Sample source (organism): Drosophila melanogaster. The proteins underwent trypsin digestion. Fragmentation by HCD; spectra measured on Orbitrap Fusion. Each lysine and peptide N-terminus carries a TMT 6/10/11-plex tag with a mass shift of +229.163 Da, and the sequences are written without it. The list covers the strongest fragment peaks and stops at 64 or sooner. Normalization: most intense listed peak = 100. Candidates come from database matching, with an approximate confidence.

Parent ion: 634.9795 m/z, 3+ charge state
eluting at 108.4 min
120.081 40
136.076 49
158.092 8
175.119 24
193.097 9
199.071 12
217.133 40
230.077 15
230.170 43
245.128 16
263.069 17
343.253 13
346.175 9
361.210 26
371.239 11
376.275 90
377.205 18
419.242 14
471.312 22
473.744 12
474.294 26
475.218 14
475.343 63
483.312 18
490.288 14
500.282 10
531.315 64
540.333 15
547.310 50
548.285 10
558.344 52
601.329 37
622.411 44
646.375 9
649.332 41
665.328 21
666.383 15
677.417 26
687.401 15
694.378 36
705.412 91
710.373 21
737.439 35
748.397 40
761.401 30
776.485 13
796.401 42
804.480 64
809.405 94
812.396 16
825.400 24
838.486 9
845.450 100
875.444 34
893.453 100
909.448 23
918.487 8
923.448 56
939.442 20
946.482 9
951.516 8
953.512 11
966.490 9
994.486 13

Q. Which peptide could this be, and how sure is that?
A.
1) M(+15.99)LGYDNAPFTELMR - good, 85%
2) MLGYDNAPFTELM(+15.99)R - speculative, 15%
The site of the modification is ambiguous.

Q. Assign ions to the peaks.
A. {"immonium F": 120.081, "immonium Y": 136.076, "y1-NH3": 158.092, "y1": 175.119, "tag ion": 230.170, "internal-PFT": 346.175, "b1": 377.205, "y3": 419.242, "y8-H2O++": 473.744, "internal-PFTE": 475.218, "b3-CH4SO": 483.312, "b2": 490.288, "b3": 547.310, "y4": 548.285, "b4-CH4SO": 646.375, "y5": 649.332, "b4": 710.373, "b5-CH4SO": 761.401, "y6": 796.401, "b5": 825.400, "y7-H2O": 875.444, "y7": 893.453, "b6": 939.442, "y8-H2O": 946.482}